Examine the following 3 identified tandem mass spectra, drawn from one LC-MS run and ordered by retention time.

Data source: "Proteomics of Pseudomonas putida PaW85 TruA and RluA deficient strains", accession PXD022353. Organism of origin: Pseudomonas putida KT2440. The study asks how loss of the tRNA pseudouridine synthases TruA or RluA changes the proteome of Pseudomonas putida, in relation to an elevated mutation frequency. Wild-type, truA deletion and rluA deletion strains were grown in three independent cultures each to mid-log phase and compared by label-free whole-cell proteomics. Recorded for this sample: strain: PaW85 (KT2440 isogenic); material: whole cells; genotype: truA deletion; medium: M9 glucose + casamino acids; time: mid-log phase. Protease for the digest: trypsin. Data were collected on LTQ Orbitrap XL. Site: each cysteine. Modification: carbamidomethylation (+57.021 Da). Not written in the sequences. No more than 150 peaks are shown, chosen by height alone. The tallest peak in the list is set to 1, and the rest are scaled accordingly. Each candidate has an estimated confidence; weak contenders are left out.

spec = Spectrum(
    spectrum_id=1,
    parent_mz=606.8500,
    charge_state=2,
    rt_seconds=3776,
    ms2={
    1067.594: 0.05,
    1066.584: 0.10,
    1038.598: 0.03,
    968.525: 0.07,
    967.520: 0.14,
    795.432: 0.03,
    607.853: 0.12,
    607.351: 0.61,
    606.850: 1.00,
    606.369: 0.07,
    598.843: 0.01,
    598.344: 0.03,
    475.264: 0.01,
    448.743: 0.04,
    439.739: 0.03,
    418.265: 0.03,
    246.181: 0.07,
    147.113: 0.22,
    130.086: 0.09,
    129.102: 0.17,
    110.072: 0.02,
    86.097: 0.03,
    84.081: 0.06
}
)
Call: APERVIETAVK, highly likely, 90%
Modifications: none
Precursor error: -1.6 ppm
Bonds covered: 4 of 10
Residues the ladder does not order: A1-E7
Peak assignments: 84.081 imm(K-NH3) | 86.097 imm(L/I) | 129.102 y1-H2O+ | 130.086 y1-NH3+ | 147.113 y1+ | 246.181 y2+ | 418.265 y4+ | 439.739 b8-H2O++ | 448.743 b8++ | 606.850 precursor++ | 607.351 precursor++ M+1 | 607.853 precursor++ M+2 | 795.432 b7+ | 967.520 b9+ | 968.525 b9+ M+1 | 1066.584 b10+ | 1067.594 b10+ M+1

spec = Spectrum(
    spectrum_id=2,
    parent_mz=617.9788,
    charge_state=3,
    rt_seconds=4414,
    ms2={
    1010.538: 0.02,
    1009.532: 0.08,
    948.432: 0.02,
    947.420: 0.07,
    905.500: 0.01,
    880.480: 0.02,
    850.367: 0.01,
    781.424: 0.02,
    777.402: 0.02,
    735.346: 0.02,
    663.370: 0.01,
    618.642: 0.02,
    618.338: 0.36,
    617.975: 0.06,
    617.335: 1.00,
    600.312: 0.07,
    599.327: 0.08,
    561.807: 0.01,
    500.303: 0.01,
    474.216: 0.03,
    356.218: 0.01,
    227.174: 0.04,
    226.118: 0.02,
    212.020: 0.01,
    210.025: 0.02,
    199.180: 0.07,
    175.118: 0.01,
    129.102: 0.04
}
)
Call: RVIMYNKPDGEICTR, almost certain, 99%
Modifications: only the fixed ones
Precursor error: +0.8 ppm
Bonds covered: 7 of 14
Residues the ladder does not order: R1-M4, G10-T14
Peak assignments: 175.118 y1+ | 474.216 y8++ | 500.303 b4+ | 617.975 precursor+++ | 663.370 b5+ | 735.346 y6+ | 777.402 b6+ | 850.367 y7+ | 905.500 b7+ | 947.420 y8+

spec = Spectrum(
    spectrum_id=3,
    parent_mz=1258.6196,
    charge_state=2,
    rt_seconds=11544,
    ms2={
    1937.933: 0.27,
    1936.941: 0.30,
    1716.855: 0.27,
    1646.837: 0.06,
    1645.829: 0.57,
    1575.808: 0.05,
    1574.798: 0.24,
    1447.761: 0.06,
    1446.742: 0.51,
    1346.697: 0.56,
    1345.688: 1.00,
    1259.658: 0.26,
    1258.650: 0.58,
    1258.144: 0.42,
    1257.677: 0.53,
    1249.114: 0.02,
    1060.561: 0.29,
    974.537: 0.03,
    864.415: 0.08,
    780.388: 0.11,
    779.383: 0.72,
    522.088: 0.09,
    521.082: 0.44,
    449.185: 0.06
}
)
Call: MYTAIGYAAQTPTSPLAPMTFQR, highly likely, 90%
Modifications: none
Precursor error: +0.3 ppm
Bonds covered: 8 of 22
Residues the ladder does not order: M1-I5, G6-Y7, P12-S14, P15-A17, P18-R23
Peak assignments: 449.185 b4-H2O+ | 779.383 y6+ | 780.388 y6+ M+1 | 1060.561 y9+ | 1345.688 y12+ | 1346.697 y12+ M+1 | 1446.742 y13+ | 1574.798 y14+ | 1575.808 y14+ M+1 | 1645.829 y15+ | 1646.837 y15+ M+1 | 1716.855 y16+ | 1936.941 y18+ | 1937.933 y18+ M+1